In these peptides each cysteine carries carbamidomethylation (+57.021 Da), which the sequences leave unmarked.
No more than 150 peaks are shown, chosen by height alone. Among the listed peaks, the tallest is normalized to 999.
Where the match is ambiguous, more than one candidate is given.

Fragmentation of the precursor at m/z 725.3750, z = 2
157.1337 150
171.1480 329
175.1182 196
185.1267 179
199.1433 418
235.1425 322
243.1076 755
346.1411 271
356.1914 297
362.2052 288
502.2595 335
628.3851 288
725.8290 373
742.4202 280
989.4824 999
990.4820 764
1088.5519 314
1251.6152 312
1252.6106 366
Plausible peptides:
- VVYVSCNPATLAR - 0.90
Mods: only the fixed ones
Elemental formula: C63H104N18O19S
Monoisotopic mass: 1448.7446 Da
Precursor error: -6.3 ppm
Explained intensity: 67%
Bonds covered: 6 of 12
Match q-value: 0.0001
From protein: 23S rRNA (uracil(1939)-C(5))-methyltransferase RlmD (rlmD, Q9I525)
Protein positions: 402-414
Observed mass: 1448.735 Da
Order taken from the database: S5-C6, P8-A12
What each peak is:
int. LA-CO: 157.1337
a_2: 171.1480
y_1: 175.1182
int. LA: 185.1267
b_2: 199.1433
b_3: 362.2052
y_6: 628.3851
y_7: 742.4202
y_9: 989.4824
y_9 isotope: 990.4820
y_10: 1088.5519
y_11: 1251.6152
y_11 isotope: 1252.6106

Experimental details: The sample under study is from Pseudomonas aeruginosa PAO1. Experimental condition: material: cells; medium: M9 minimal medium; time: 16 h (mid-log phase). Peptides were generated by digestion with trypsin. Spectra from Q Exactive.